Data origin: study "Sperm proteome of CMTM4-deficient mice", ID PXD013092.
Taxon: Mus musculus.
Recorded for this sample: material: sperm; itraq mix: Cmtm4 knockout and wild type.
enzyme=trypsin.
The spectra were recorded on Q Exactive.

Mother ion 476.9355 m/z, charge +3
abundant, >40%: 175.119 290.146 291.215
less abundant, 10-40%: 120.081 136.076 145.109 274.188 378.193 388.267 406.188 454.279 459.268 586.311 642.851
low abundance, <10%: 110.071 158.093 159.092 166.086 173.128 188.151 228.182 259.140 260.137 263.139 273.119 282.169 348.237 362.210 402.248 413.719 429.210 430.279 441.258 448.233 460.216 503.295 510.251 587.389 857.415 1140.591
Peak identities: y(1) 291.215, y(2) 388.267, y(5)^2 362.210, y(9)^2 586.311, b(3) 430.279, b(6) 857.415, y(1)-NH3 274.188, F immonium 120.081, cleaved tag 145.109
Best hit: [iTRAQ4plex]-LTAFEEAIPK[iTRAQ4plex] plus a sodium ion in place of a proton (+21.982 Da), site not determined
Match confidence: high
Observed mass: 1427.785 Da